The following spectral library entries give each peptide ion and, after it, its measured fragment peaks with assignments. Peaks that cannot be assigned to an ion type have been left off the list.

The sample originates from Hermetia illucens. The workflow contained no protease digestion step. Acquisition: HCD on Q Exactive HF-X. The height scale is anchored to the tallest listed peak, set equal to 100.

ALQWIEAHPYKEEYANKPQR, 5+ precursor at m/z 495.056
175.119	18	y1
185.129	33	b2
338.145	15	int EAH
357.207	11	y6++
400.229	90	y3
438.735	13	y7++
508.258	31	y12+++
528.326	17	y4
558.780	8	y9-H2O++
620.633	14	y15+++
631.827	28	y10++
642.368	21	y5
658.334	25	y16+++
713.368	13	y11++
753.368	14	y12-NH3++
761.888	100	y12++
Posterior probability: 0.99

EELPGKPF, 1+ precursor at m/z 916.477
70.066	7	Imm-P
84.081	2	Imm-K-NH3
86.097	4	Imm-L/I
120.081	1	Imm-F
259.092	6	b2
263.139	7	y2
268.165	1	int LPG
283.176	100	int PGK
372.175	2	b3
380.227	1	int PGKP
391.234	4	y3
396.260	8	int LPGK
545.308	16	y5
658.392	2	y6
Posterior probability: 0.99

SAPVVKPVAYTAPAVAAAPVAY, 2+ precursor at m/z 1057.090
182.081	8	y1
240.134	10	int APA
242.150	3	int AVA
253.118	18	y2
256.129	5	b3
268.166	98	int APV
296.197	12	int PVV
311.170	6	int AAAP
327.203	5	a4
337.187	4	b4-H2O
339.203	41	int APAV
352.186	5	y3
355.198	13	b4
410.240	27	int PAVAA
424.295	6	int PVVK
431.230	7	y4-H2O
436.257	8	b5-H2O
449.240	100	y4
454.267	17	b5
481.278	24	int PAVAAA
520.277	18	y5
548.318	5	b11-H2O++
557.318	4	b11++
582.364	4	b6
583.833	16	b12-H2O++
592.837	7	b12++
603.315	11	int PVAYTA
620.416	3	int PVVKPV
641.364	7	b13++
676.883	10	b14++
677.389	11	b14++ 13C
717.415	3	b15-H2O++
726.419	9	b15++
753.426	3	b16-NH3++
761.934	7	b16++
778.479	5	b8
797.461	3	b17++
849.517	8	b9
1012.578	11	b10
1083.588	5	y12-H2O
1095.631	4	b11-H2O
1113.631	9	b11
1166.659	9	b12-H2O
1184.669	48	b12
1352.754	6	b14
1451.833	8	b15
1522.875	5	b16
1593.905	7	b17
1664.940	22	b18
Posterior probability: 0.99

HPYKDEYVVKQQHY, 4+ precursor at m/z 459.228
136.076	100	Imm-Y
182.081	26	y1
235.119	37	b2
319.140	30	y2
321.155	7	b5++
352.182	7	y5++
380.172	33	b3-H2O
394.183	7	int QQH
398.184	9	b3
401.715	9	y6++
408.141	10	int DEY
429.188	7	y3-H2O
430.175	13	y3-NH3
504.246	6	int PYKD
507.212	6	int DEYV
522.281	9	int KQQH
532.780	6	y8++
557.248	10	y4-H2O
558.229	16	y4-NH3
566.281	8	b9++
575.261	11	y4
703.353	26	y5
796.355	7	int PYKDEY
800.393	6	y12++
802.420	21	y6
901.483	7	y7
Posterior probability: 0.99

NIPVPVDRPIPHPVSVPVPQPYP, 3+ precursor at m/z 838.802
200.140	97	a2
228.134	34	b2
261.124	100	y2-H2O
279.134	16	y2
294.183	5	int PVP
323.172	6	int PQP
325.187	14	b3
376.188	50	y3
383.228	6	int PVSV
422.241	20	int PVPQ
437.252	6	b8-H2O++
486.235	22	y4-H2O
601.294	16	y5
668.384	9	b12++
766.444	14	b14++
800.954	7	b15-H2O++
801.460	8	b15-H2O++ 13C
809.959	11	b15++
850.488	30	b16-H2O++
859.494	29	b16++
908.018	11	b17++
957.554	88	b18++
1070.111	43	b20++
1101.644	13	b10
1335.755	26	b12
1531.889	6	b14
1689.987	8	a16
1717.974	19	b16
1914.084	7	b18
Posterior probability: 0.99